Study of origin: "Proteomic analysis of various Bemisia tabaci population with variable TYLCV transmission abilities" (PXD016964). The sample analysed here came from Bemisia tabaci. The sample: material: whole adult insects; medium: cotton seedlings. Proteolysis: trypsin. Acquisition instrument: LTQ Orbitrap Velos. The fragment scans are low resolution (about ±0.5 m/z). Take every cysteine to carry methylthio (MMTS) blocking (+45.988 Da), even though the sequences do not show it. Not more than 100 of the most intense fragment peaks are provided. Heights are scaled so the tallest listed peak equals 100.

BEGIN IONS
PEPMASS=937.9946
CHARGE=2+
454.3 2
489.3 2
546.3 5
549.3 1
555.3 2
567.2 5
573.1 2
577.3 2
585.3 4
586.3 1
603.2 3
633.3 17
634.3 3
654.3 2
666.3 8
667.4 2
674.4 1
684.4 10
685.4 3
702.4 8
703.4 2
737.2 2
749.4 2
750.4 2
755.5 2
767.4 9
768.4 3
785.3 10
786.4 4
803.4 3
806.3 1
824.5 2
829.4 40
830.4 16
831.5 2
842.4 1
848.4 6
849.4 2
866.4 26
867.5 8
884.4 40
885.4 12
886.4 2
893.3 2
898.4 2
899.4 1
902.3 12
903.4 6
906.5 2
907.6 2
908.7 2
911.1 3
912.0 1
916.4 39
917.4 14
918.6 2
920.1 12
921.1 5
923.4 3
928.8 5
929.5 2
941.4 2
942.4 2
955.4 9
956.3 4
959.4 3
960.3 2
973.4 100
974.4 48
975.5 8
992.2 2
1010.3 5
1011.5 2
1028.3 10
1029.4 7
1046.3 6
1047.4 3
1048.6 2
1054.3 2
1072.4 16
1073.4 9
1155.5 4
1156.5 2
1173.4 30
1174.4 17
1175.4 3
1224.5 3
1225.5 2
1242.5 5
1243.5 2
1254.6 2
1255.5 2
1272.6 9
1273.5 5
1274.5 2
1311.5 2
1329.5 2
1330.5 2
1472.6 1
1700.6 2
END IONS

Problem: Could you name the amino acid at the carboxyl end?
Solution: It is arginine (R).

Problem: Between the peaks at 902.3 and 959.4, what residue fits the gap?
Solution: The separation is 57.1, consistent with glycine (G) at residue mass 57.0.

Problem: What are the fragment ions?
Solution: {"y4": 489.3, "y5 +G": 546.3, "y6 +S": 633.3, "y8 +PV": 829.4, "y9 +S": 916.4, "y10 +G": 973.4, "y11 +V": 1072.4, "y12 +T": 1173.4, "y13 +V": 1272.6, "b6": 603.2, "b7 +V": 702.4, "b8 +T": 803.4, "b9 +V": 902.3, "b10 +G": 959.4, "b11 +S": 1046.3, "b13 +PV": 1242.5, "y10-H2O": 955.4, "y12-H2O": 1155.5, "y13-NH3": 1255.5, "b6-H2O": 585.3, "b8-H2O": 785.3, "b9-H2O": 884.4, "b10-H2O": 941.4, "b11-H2O": 1028.3, "b13-H2O": 1224.5, "b14-H2O": 1311.5, "b7-H2O or y14-H2O²⁺": 684.4, "b6-H2O M+1": 586.3, "y6 M+1": 634.3, "b7 M+1": 703.4, "b8-H2O M+1": 786.4, "y8 M+1": 830.4, "b9-H2O M+1": 885.4, "b9 M+1": 903.4, "y9 M+1": 917.4, "b10 M+1": 960.3, "y10 M+1": 974.4, "b11-H2O M+1": 1029.4, "b11 M+1": 1047.4, "y11 M+1": 1073.4, "y12 M+1": 1174.4, "b13-H2O M+1": 1225.5, "b13 M+1": 1243.5, "y13 M+1": 1273.5}

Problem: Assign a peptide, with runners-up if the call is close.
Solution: ETTASLVTVGSPVSGSQVR
Posterior probability: 99%
Other possibilities: none

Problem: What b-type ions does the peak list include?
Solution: b6, b7, b8, b9, b10, b11 and b13.

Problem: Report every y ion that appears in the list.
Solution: y4, y5, y6, y8, y9, y10, y11, y12 and y13.